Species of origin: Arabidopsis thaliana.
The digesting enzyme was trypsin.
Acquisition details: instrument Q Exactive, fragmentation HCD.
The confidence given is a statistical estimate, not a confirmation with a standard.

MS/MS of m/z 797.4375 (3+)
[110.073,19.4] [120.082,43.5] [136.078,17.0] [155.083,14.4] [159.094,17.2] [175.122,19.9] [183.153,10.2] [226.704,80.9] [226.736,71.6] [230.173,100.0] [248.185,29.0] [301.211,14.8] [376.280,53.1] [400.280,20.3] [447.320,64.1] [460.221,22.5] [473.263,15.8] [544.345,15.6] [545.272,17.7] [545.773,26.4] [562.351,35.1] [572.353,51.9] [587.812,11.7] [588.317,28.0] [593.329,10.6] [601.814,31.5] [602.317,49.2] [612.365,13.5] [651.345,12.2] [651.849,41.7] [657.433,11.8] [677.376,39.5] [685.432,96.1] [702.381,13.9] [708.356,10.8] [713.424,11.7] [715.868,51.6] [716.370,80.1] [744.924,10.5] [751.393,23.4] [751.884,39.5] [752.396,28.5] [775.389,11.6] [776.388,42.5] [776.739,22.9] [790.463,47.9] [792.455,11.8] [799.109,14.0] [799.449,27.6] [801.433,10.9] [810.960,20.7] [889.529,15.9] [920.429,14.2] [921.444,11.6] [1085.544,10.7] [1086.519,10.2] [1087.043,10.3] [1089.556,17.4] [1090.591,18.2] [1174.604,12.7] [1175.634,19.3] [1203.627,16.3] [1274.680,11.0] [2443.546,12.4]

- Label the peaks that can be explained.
  376.280 is y(1), 447.320 is y(2), 562.351 is y(3), 677.376 is y(4), 790.463 is y(5), 889.529 is y(6), 460.221 is b(5)++, 1089.556 is b(7), 545.272 is b(7)++, 601.814 is b(8)++, 651.345 is b(9)++, 715.868 is b(10)++, 751.393 is b(11)++, 544.345 is y(3)-H2O, 230.173 is cleaved tag, 716.370 is b(10)++ M+1, 751.884 is b(11)++ M+1, 752.396 is b(11)++ M+2

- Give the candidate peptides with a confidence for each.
  1. [TMT6plex]-C[Carbamidomethyl]REEDLGLVEAVLDDAK[TMT6plex] (0.99)

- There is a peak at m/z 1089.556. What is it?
  Peak at m/z 1089.556, assigned b(7): the first 7 residues (CREEDLG), charge 1+.